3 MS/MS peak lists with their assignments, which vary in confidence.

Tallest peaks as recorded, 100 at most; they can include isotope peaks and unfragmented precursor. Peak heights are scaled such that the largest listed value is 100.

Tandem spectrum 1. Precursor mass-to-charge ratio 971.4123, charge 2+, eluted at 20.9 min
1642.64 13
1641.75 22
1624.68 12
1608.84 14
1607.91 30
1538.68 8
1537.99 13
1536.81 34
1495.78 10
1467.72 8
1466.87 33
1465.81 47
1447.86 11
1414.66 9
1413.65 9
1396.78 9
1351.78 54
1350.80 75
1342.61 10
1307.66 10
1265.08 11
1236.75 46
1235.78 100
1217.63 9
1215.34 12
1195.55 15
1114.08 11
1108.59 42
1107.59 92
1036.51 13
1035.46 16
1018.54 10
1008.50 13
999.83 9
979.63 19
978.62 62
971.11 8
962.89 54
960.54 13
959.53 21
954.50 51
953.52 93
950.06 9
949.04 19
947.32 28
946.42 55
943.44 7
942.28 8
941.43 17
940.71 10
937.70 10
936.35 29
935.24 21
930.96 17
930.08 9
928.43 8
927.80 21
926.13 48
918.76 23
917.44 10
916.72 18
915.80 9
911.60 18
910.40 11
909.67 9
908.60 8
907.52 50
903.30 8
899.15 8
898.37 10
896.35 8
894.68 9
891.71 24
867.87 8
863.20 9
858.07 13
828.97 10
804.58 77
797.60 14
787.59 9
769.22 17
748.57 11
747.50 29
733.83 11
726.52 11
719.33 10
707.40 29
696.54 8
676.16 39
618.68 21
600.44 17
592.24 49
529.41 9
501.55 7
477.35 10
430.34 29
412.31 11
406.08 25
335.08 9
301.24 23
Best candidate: C[Propionamide]C[Carbamidomethyl]AADDKEAC[Carbamidomethyl]FAVEGPK
Conf.: 90%
Mass error: +1.7 ppm | Explained intensity: 62% | Neutral mass: 1940.810 Da
Labelled peaks: 301.24 = y3, 430.34 = y4, 529.41 = y5, 600.44 = y6, 747.50 = y7, 907.52 = y8, 978.62 = y9, 1107.59 = y10, 1235.78 = y11, 618.68 = y11++, 1350.80 = y12, 676.16 = y12++, 1465.81 = y13, 1536.81 = y14, 769.22 = y14++, 1607.91 = y15, 804.58 = y15++, 335.08 = b2, 477.35 = b4, 592.24 = b5, 707.40 = b6, 1035.46 = b9, 1195.55 = b10, 1342.61 = b11, 1413.65 = b12, 1641.75 = b14, 412.31 = y4-H2O, 946.42 = b8-H2O, 1018.54 = b9-NH3, 1495.78 = b13-NH3, 1624.68 = b14-NH3, 962.89 = parent-H2O++, 748.57 = y7 isotope, 908.60 = y8 isotope, 947.32 = b8-H2O isotope, 979.63 = y9 isotope, 1036.51 = b9 isotope, 1108.59 = y10 isotope, 1236.75 = y11 isotope, 1351.78 = y12 isotope, 1414.66 = b12 isotope, 1466.87 = y13 isotope, 1537.99 = y14 isotope, 1608.84 = y15 isotope, 1642.64 = b14 isotope

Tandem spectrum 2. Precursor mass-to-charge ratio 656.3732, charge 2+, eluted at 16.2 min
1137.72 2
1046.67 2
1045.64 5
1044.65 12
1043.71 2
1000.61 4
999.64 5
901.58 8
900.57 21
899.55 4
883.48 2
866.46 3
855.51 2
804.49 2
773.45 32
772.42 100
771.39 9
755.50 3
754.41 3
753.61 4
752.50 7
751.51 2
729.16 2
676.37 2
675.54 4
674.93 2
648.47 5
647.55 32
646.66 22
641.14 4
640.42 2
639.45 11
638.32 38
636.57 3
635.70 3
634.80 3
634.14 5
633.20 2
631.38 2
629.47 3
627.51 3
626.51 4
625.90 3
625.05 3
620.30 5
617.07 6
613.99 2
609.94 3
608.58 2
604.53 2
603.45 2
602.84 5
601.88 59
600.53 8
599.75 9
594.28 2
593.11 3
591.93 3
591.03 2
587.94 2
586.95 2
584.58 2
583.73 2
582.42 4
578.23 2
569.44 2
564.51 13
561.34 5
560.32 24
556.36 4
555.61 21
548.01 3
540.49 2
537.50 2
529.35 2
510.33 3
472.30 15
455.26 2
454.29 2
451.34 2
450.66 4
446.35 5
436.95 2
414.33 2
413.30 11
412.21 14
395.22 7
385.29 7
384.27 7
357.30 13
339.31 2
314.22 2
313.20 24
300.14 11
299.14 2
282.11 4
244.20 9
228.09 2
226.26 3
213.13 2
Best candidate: IAQVKPN[Deamidated]NTGIR
Conf.: 75%
Lower-ranked matches: IAQVKPNN[Deamidated]TGIR, probability 20%
Neutral mass: 1310.732 Da
Labelled peaks for the first candidate: 446.35 = y4, 560.32 = y5, 772.42 = y7, 900.57 = y8, 999.64 = y9, 564.51 = y10++, 599.75 = y11++, 313.20 = b3, 412.21 = b4, 540.49 = b5, 752.50 = b7, 866.46 = b8, 395.22 = b4-NH3, 620.30 = b6-NH3, 384.27 = a4, 647.55 = parent-H2O++, 561.34 = y5 isotope, 753.61 = b7 isotope, 773.45 = y7 isotope, 901.58 = y8 isotope, 1000.61 = y9 isotope

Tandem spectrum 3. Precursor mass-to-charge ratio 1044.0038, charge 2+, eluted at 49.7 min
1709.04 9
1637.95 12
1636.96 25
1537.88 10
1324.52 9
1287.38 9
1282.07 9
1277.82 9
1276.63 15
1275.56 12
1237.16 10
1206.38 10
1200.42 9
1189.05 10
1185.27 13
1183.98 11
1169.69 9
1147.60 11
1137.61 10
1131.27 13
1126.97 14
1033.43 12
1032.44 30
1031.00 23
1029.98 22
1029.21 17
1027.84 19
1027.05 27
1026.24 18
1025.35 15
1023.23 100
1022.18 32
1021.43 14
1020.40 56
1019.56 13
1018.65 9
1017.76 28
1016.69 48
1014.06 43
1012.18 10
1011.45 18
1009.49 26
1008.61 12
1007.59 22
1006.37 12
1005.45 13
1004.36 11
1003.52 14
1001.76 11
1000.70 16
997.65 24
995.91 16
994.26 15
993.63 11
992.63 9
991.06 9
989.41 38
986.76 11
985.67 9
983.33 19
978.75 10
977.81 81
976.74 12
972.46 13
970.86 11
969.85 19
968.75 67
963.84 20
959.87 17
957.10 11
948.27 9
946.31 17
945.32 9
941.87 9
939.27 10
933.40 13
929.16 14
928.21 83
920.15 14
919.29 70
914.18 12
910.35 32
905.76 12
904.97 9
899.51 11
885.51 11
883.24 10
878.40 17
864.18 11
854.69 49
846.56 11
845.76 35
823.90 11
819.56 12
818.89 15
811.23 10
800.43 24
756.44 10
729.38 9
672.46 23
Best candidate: ATEEQLKTVM[Oxidation]ENFVAFVD
Conf.: 99%
Mass error: +0.1 ppm | Explained intensity: 19% | Neutral mass: 2085.993 Da | Termini: one end was not made by the enzyme
Labelled peaks: 672.46 = b6, 800.43 = b7, 1000.70 = b9, 1147.60 = b10, 1276.63 = b11, 1537.88 = b13, 1636.96 = b14, 854.69 = b15++, 928.21 = b16++, 977.81 = b17++, 1001.76 = b9 isotope, 1277.82 = b11 isotope, 1637.95 = b14 isotope

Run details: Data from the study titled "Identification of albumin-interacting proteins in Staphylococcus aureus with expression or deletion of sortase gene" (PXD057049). Biological source: Staphylococcus aureus. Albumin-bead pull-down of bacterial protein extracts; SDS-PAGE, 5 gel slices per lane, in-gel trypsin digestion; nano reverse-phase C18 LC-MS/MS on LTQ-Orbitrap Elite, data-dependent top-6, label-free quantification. Sample conditions: genotype: srtA deletion; treatment: albumin bait; extract: albumin pull-down. Digestion of the proteins employed trypsin. Fragment spectra were generated by CID and measured on LTQ Orbitrap Elite. MS2 resolution: low (0.5 m/z tolerance).